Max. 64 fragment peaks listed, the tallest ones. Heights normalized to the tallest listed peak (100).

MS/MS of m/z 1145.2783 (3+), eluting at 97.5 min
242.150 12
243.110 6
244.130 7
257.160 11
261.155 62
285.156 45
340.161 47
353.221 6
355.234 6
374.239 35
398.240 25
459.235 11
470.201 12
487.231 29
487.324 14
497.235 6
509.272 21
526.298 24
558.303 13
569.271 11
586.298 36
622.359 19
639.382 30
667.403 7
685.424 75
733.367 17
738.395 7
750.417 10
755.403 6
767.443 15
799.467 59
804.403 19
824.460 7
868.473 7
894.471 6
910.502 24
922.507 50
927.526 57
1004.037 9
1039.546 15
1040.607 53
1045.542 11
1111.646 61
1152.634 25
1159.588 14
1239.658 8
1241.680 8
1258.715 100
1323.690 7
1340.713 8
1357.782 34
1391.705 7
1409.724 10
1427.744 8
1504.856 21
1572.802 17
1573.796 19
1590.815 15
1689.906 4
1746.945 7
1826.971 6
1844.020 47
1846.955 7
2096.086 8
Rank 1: GNILQIQGSQLSTSYPGGQFVFAIQNPTLINK (confidence 0.99)
Chemical formula: C155H245N41O47 | Theoretical neutral mass: 3432.8042 Da | Mass error: +2.6 ppm | Backbone bonds with an ion: 24 of 31 | Organism: Mus musculus | Order not fixed by the main ion series: G1-I3, S9-Q10, G17-Q19, P27-T28, N31-K32
Fragment annotation:
242.150 12 LQ internal
243.110 6 QN internal
244.130 7 y2-NH3
257.160 11 a3
261.155 62 y2
285.156 45 b3
340.161 47 QNP internal
353.221 6 none
355.234 6 ILQ internal
374.239 35 y3
398.240 25 b4
459.235 11 none
470.201 12 none
487.231 29 PGGQF internal
487.324 14 y4
497.235 6 none
509.272 21 b5-NH3
526.298 24 b5
558.303 13 none
569.271 11 none
586.298 36 PGGQFV internal
622.359 19 b6-NH3
639.382 30 b6
667.403 7 none
685.424 75 y6
733.367 17 none
738.395 7 none
750.417 10 b7-NH3
755.403 6 none
767.443 15 b7
799.467 59 y7
804.403 19 none
824.460 7 b8
868.473 7 none
894.471 6 b9-NH3
910.502 24 y8-NH3
922.507 50 y17(2+)
927.526 57 y8
1004.037 9 y18(2+)
1039.546 15 b10
1040.607 53 y9
1045.542 11 none
1111.646 61 y10
1152.634 25 b11
1159.588 14 none
1239.658 8 b12
1241.680 8 y11-NH3
1258.715 100 y11
1323.690 7 b13-NH3
1340.713 8 b13
1357.782 34 y12
1391.705 7 none
1409.724 10 b14-H2O
1427.744 8 b14
1504.856 21 y13
1572.802 17 b15-H2O
1573.796 19 b15-NH3
1590.815 15 b15
1689.906 4 none
1746.945 7 y16
1826.971 6 y17-NH3
1844.020 47 y17
1846.955 7 none
2096.086 8 none

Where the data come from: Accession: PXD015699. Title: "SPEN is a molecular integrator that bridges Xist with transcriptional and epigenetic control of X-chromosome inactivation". Sample origin: Mus musculus. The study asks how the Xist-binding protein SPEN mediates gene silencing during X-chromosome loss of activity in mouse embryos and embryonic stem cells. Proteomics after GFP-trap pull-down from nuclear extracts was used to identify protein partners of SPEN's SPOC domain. The sample: material: nuclear extract; extract: GFP-trap immunoprecipitate. The protease used was trypsin. Precursors were fragmented using HCD; instrument: Q Exactive HF-X.